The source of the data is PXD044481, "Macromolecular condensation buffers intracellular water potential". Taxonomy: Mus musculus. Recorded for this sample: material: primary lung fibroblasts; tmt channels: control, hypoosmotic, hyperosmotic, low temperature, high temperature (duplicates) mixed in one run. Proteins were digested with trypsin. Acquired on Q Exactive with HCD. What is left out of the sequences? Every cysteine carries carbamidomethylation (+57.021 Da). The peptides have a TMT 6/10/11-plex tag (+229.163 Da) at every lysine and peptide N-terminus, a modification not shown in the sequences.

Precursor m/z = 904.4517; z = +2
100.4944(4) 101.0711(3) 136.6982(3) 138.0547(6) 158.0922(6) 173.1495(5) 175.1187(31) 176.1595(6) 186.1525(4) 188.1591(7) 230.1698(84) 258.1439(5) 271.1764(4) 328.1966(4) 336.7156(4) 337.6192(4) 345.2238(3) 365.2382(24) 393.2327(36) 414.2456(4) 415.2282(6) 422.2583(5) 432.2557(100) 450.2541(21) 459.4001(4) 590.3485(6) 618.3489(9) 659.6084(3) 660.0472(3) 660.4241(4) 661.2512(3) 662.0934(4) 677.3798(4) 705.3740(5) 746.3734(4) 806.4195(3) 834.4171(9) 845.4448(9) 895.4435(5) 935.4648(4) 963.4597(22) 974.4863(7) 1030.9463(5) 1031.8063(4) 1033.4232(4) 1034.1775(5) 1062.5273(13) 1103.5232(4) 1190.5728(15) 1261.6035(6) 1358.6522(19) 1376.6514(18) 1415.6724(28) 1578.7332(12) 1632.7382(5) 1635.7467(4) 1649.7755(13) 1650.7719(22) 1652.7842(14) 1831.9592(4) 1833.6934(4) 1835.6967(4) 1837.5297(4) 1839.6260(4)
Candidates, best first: {"YGPASEEVQADSGIR": 0.99}
Mods: only the fixed ones
Chemical formula: C74[13C]4H123N20[15N]O28
Precursor error: -3.5 ppm
Matched intensity: 72%
Backbone bonds with an ion: 10 of 14
Protein: Rho guanine nucleotide exchange factor 12 (Arhgef12, Q8R4H2)
Organism: Mus musculus
Neutral mass: 1806.889 Da
Explained peaks: [(101.0711, "imm. Q"), (158.0922, "y(1)-NH3"), (175.1187, "y(1)"), (230.1698, "tag ion"), (258.1439, "int(SGI)"), (271.1764, "y(2)-NH3"), (328.1966, "y(3)-NH3"), (345.2238, "y(3)"), (365.2382, "a(1)"), (393.2327, "b(1)"), (414.2456, "y(4)-H2O"), (415.2282, "y(4)-NH3"), (422.2583, "a(2)"), (432.2557, "y(4)"), (450.2541, "b(2)"), (590.3485, "a(4)"), (618.3489, "b(4)"), (677.3798, "a(5)"), (705.3740, "b(5)"), (746.3734, "y(7)"), (806.4195, "a(6)"), (834.4171, "b(6)"), (845.4448, "y(8)"), (895.4435, "precursor-H2O++"), (935.4648, "a(7)"), (963.4597, "b(7)"), (974.4863, "y(9)"), (1062.5273, "b(8)"), (1103.5232, "y(10)"), (1358.6522, "y(13)"), (1376.6514, "b(11)"), (1415.6724, "y(14)")]